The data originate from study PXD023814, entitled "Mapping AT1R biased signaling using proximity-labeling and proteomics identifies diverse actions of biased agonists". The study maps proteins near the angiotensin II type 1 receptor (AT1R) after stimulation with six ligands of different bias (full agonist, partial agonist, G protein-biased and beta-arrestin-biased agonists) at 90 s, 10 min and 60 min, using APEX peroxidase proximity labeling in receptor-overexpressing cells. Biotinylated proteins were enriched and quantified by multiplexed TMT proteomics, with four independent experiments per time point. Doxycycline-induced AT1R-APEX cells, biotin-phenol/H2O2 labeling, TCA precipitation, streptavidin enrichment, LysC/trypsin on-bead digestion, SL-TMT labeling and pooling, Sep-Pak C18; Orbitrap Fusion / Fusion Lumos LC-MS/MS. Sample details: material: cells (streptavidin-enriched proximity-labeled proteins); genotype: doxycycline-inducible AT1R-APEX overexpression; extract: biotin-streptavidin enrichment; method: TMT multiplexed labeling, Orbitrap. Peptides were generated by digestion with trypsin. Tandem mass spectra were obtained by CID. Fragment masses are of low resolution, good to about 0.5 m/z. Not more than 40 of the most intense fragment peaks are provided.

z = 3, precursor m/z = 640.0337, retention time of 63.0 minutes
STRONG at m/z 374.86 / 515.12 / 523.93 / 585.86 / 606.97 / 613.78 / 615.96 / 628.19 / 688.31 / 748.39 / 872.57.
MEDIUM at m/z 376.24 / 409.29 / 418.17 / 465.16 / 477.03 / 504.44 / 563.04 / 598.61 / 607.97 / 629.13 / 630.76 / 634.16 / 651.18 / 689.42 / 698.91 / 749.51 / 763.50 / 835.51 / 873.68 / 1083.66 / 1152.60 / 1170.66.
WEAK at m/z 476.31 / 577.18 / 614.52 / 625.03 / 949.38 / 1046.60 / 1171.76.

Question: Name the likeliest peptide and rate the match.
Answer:
  (tmt)-MTLIPSPNSPFQK(tmt): 99%

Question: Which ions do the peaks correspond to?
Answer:
y1: 376.24
y2: 504.44
y4: 748.39
y4++: 374.86
y5: 835.51
y5++: 418.17
y6: 949.38
y7: 1046.60
y7++: 523.93
y9++: 615.96
b4: 688.31
b6: 872.57
b8: 1083.66
b9: 1170.66
b9++: 585.86
b7-H2O++: 476.31
b9-H2O: 1152.60
b11-H2O++: 698.91
b4 isotope: 689.42
y4 isotope: 749.51
b6 isotope: 873.68
b9 isotope: 1171.76

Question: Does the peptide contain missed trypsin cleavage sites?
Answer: There are none.

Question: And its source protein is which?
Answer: Tetratricopeptide repeat protein 28 (TTC28, Q96AY4), residues 2112 to 2124.